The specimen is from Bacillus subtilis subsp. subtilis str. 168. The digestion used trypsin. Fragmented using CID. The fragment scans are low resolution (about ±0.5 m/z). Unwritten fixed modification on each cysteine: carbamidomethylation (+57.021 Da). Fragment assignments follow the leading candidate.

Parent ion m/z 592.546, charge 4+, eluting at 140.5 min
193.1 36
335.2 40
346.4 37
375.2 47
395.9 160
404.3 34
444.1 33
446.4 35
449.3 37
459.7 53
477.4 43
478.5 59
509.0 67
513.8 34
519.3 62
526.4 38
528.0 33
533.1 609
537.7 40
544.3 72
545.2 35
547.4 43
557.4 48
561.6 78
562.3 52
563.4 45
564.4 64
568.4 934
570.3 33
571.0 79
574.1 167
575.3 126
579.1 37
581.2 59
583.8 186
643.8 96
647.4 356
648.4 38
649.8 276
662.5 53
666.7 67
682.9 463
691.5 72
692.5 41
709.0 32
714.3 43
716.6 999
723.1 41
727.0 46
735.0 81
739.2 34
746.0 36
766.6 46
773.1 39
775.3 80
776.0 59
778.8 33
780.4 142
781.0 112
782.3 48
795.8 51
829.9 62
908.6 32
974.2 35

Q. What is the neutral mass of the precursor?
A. 2366.155 Da = 4 × (m/z − 1.00728).

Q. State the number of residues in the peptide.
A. Number of residues: 20.

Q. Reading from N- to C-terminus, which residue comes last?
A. Lysine, i.e. K.

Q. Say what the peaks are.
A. 544.3 y4; 691.5 y5 +F; 395.9 y6²⁺ +V; 662.5 y11²⁺; 727.0 y12²⁺ +E; 568.4 y14³⁺ +LH; 974.2 y16²⁺ +ED; 649.8 y16³⁺; 682.9 y17³⁺ +V; 716.6 y18³⁺ +T; 643.8 y16-H2O³⁺; 647.4 b6-H2O; 780.4 b14-H2O²⁺; 193.1 a2; 648.4 b6-H2O iso1; 692.5 y5 iso1

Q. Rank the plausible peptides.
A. GYTVEDLHEFSAIDVFFLHK (very strong, 98%)

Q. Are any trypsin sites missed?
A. Zero.